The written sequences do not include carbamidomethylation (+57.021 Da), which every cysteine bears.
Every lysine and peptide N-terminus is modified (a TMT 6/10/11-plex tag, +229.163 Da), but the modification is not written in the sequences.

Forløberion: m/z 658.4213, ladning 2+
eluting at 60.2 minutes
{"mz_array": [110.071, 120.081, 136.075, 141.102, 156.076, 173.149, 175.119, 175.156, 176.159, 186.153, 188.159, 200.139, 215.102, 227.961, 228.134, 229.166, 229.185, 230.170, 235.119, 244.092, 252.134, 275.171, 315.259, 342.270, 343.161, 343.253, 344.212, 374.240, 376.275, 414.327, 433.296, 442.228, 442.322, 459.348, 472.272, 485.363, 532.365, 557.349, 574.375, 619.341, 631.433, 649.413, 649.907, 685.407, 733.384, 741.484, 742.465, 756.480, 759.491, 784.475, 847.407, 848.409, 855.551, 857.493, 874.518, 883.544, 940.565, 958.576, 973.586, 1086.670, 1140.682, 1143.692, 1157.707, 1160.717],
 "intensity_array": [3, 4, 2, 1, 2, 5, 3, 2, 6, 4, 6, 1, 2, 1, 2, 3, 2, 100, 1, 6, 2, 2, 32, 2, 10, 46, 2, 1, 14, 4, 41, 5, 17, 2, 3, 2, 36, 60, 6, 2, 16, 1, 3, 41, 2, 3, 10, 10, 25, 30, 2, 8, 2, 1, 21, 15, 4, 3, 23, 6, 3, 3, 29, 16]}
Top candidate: IVDQVVGK (prob. 99%)
Modified residues: only the fixed ones; Theoretical neutral mass: 1314.8277 Da; Precursor error: +0.3 ppm; Intensity explained: 80%; Backbone bonds with an ion: 7 of 7; Species: Drosophila melanogaster; Neutral mass: 1314.828 Da; Order taken from the database: none
Explained peaks: 230.17 (whole tag), 557.35 (b3), 343.25 (b1), 433.30 (y2), 685.41 (b4), 532.37 (y3), 315.26 (a1), 784.48 (b5), 759.49 (y5), 973.59 (y7), 874.52 (y6), 442.32 (b2), 631.43 (y4), 883.54 (b6), 376.28 (y1), 343.16 (int VDQ), 756.48 (a5), 742.47 (y5-17), 244.09 (int DQ), 442.23 (int VDQV), 940.57 (b7), 414.33 (a2), 649.91 (prec-17(2+)), 228.13 (int QV), 215.10 (int VD), 855.55 (a6), 200.14 (int QV-28), 649.41 (prec-18(2+)), 857.49 (y6-17)

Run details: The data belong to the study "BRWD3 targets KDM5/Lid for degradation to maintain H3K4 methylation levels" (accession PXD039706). This one is from Drosophila melanogaster. Cleaved with trypsin. Spectra were recorded on Orbitrap Fusion using HCD fragmentation.